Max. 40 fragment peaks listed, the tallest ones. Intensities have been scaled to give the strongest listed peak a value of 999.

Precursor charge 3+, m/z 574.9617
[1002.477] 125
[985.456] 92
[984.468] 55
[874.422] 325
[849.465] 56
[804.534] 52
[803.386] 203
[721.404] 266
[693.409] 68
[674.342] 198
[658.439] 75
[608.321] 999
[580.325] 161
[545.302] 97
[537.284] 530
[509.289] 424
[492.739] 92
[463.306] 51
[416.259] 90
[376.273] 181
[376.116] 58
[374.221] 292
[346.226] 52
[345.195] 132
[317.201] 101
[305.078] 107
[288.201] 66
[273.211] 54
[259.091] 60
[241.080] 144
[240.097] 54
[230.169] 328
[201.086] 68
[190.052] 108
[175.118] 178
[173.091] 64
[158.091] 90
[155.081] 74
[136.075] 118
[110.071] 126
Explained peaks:
175.118 → y1 +R
288.201 → y2 +L
416.259 → y3 +Q
545.302 → y4 +E
674.342 → y5 +E
803.386 → y6 +E
874.422 → y7 +A
1002.477 → y8 +Q
317.201 → b1 +[TMT6plex]-S
374.221 → b2 +G
537.284 → b3 +Y
608.321 → b4 +A
721.404 → b5 +I
849.465 → b6 +Q
158.091 → y1-NH3
984.468 → y8-H2O
985.456 → y8-NH3
492.739 → y8-H2O++
346.226 → a2
509.289 → a3
580.325 → a4
693.409 → a5
173.091 → internal-AE-CO
201.086 → internal-AE
241.080 → internal-EE-H2O
259.091 → internal-EE
136.075 → Y immonium
230.169 → tag ion
Match: [TMT6plex]-SGYAIQAEEEQLR - very strong, 99%
Formula: C71[13C]4H120N19[15N]O26
Theoretical neutral mass: 1721.8787 Da
Precursor mass error: -9.0 ppm
Explained intensity: 83%
Species: Rattus norvegicus
Order taken from the database: none

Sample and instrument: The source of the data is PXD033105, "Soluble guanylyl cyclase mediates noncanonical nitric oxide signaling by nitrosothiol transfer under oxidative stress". Organisms in this study: Mus musculus and Rattus norvegicus. Protein cleavage by trypsin. The spectra were recorded on Q Exactive HF.